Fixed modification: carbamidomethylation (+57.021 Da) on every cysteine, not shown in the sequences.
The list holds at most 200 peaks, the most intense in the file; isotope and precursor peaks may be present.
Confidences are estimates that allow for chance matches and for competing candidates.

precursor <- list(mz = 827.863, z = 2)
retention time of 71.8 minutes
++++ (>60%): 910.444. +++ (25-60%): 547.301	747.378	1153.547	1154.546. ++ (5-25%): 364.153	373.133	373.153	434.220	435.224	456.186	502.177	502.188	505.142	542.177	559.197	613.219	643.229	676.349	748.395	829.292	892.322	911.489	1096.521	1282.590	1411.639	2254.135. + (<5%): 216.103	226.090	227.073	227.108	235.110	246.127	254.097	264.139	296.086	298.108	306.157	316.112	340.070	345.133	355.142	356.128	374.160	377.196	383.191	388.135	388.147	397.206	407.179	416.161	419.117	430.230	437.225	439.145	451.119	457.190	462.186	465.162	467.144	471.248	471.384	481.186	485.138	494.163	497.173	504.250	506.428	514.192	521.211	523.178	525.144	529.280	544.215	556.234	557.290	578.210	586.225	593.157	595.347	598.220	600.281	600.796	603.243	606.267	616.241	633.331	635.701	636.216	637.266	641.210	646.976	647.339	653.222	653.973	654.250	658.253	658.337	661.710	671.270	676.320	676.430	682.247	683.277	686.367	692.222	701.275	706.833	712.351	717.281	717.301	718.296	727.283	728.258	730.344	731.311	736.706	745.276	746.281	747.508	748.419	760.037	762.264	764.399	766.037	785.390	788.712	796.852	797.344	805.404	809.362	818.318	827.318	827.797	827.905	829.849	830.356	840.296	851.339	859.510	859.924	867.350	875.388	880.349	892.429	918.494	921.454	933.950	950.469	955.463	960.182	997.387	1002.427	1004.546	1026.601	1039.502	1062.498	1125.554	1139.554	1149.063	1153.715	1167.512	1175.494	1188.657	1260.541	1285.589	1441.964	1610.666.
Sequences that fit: {"NEEEGWYAELGAMR": "high"}
Mods: none; Explained intensity: 52%; Bond coverage: 11 of 13
What each peak is: y2 306.16, internal EEG 316.11, a3 345.13, internal EGW-H2O 355.14, b3 373.13, internal EGW 373.15, y3 377.20, internal EEE 388.14, y4 434.22, y4 isotope 435.22, b4 502.18, b5-NH3 542.18, y5 547.30, b5 559.20, y6-H2O 658.34, y6 676.35, a6 717.28, b6-NH3 728.26, y7-NH3 730.34, b6 745.28, b6 isotope 746.28, y7 747.38, y8-H2O 892.43, y8 910.44, y9 1096.52, y10 1153.55, y10 isotope 1154.55, y11 1282.59, y12 1411.64

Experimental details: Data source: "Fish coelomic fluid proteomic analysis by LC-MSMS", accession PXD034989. Proteolysis was carried out with trypsin. The instrument was timsTOF Pro.